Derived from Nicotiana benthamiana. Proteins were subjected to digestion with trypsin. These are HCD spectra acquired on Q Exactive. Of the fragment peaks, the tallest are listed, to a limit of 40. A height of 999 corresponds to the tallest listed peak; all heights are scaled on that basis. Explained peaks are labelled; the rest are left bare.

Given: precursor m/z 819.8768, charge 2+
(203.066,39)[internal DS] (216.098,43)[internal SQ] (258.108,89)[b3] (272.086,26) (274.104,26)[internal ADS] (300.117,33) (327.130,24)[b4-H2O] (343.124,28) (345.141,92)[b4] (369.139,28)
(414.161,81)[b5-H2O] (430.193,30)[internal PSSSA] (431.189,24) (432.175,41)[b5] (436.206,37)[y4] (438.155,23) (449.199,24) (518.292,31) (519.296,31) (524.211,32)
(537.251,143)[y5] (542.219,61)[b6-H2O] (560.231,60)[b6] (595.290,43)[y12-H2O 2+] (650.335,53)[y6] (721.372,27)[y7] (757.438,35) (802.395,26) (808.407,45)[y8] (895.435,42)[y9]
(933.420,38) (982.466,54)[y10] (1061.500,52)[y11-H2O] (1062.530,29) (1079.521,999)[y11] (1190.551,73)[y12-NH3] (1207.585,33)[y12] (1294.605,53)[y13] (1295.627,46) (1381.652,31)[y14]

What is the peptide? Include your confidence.
AADSSQPSSSAITSSDK
Posterior probability: 99%

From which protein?
Uncharacterized protein LOC104245106 (LOC104245106, A0A1U7Y4C8, Nicotiana sylvestris), residues 69 to 85; it is shared, with other genes numbering 1.

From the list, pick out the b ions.
b3, b4, b5 and b6.

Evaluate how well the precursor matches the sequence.
Against the calculated m/z of 819.8763, the error is +0.6 ppm.